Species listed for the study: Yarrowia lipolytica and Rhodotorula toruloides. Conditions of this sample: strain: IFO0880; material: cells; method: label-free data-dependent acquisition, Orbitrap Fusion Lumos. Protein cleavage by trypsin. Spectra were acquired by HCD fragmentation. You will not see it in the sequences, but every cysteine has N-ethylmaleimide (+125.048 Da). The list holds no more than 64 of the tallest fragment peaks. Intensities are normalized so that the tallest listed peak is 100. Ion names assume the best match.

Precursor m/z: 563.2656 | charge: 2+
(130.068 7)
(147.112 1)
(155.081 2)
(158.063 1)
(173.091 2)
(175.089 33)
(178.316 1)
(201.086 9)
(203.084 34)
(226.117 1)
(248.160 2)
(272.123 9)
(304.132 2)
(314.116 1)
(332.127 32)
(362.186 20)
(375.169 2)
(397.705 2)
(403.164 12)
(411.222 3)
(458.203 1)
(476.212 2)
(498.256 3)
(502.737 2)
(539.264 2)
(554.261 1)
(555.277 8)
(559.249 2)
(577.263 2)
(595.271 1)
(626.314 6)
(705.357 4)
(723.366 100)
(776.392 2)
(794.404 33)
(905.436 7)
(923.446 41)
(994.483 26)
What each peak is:
y7	723.366
y9	923.446
b2	203.084
a2	175.089
y8	794.404
b3	332.127
y10	994.483
y7^2	362.186
b4	403.164
int AEA	272.123
int AE	201.086
y5	555.277
y9-H2O	905.436
y6	626.314
y7-H2O	705.357
y3	411.222
y4	498.256
y2	248.160
a4	375.169
y8^2	397.705
int PAGSY	476.212
y8-H2O	776.392
int PAGSYT	577.263
int AE-CO	173.091
a3	304.132
prec-H2O^2	554.261
int PAG	226.117
y1	147.112
b3-H2O	314.116
Potential peptides: {"MAEAPAGSYTK": 0.99}
Modified residues: none
Elemental formula: C48H76N12O17S
Explained intensity: 95%
Observed mass: 1124.517 Da